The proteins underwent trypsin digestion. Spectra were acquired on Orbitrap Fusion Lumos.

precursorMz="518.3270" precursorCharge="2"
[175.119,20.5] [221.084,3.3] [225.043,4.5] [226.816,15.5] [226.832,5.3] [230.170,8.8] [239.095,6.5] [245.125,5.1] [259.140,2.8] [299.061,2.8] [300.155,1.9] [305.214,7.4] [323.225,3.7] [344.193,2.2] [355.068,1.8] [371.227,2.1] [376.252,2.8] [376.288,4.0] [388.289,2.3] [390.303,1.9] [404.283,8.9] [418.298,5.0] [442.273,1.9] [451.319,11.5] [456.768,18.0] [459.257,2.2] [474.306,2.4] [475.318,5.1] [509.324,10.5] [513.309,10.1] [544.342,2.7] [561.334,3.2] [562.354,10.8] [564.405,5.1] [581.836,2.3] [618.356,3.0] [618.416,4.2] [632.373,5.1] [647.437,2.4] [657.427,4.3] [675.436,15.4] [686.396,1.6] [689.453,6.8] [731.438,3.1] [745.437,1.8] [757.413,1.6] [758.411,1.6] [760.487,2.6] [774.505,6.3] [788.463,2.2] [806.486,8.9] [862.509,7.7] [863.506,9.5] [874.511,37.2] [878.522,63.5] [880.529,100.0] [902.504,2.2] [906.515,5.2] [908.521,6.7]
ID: (tmtpro)-VASLVSR (almost certain)
Modified residues: a TMTpro tag on the N-terminus
Matched intensity: 23%
Bond coverage: 6 of 6
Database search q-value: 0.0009
Neutral mass: 1034.639 Da
Residues the ladder does not order: none
Identified fragments:
ion	m/z
y1	175.12
y4	474.31
y5	561.33
y6	632.37
b1	404.28
b2	475.32
b3	562.35
b4	675.44
b5	774.51
y2-NH3	245.13
y3-NH3	344.19
b3-H2O	544.34
b4-H2O	657.43
a1	376.29
a4	647.44
prec-H2O²⁺	509.32
int ASLV	371.23
intact tag	305.21